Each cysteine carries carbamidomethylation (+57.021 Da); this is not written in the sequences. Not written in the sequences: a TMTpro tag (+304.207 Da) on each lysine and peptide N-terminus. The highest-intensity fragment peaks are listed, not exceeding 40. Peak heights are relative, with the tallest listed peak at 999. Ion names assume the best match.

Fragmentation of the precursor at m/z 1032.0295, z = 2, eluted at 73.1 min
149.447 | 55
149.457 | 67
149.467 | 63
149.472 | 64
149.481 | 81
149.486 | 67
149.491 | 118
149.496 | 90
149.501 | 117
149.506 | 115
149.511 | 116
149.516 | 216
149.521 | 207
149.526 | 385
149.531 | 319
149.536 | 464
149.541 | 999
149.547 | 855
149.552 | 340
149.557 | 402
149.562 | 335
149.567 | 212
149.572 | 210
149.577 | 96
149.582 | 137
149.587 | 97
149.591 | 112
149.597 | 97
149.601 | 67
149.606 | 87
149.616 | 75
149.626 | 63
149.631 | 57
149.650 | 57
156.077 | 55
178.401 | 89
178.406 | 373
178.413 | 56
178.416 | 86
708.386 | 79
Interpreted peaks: y1 +H 156.077
Hits:
- VWQLGSSSPNFTLEGH (prob. 0.60)
Neutral mass: 2062.044 Da

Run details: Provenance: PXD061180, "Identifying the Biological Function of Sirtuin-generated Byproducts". The biological material was derived from Homo sapiens. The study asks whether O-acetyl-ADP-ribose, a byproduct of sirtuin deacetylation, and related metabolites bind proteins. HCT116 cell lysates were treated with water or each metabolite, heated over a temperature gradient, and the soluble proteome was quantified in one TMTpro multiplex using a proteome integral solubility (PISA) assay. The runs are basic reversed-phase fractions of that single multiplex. Proteins were subjected to digestion with trypsin. Measured on Orbitrap Fusion Lumos (HCD).